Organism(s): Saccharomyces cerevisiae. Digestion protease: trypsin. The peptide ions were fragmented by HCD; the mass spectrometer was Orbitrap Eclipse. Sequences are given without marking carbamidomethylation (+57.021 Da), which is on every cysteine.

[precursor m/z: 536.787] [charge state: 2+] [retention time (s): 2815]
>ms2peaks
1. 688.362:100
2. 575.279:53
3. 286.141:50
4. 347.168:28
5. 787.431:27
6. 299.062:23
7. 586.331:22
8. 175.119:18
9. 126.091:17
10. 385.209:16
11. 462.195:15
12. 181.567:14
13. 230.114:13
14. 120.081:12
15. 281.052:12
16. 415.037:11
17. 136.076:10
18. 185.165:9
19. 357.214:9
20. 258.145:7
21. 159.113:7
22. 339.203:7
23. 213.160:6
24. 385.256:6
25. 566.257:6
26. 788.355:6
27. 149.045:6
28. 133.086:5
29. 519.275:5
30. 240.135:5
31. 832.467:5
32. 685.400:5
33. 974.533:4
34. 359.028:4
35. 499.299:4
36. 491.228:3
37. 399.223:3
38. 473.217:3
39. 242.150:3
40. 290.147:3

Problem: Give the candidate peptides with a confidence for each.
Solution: GDLVIIDGDR
Confidence: near certain
Other possibilities: none found

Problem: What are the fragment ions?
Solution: 175.12 y1; 185.17 internal-LV-CO; 213.16 internal-LV; 258.15 a3; 286.14 b3; 290.15 y2; 347.17 y3; 357.21 a4; 385.21 b4; 399.22 internal-IIDG; 462.20 y4; 575.28 y5; 688.36 y6; 787.43 y7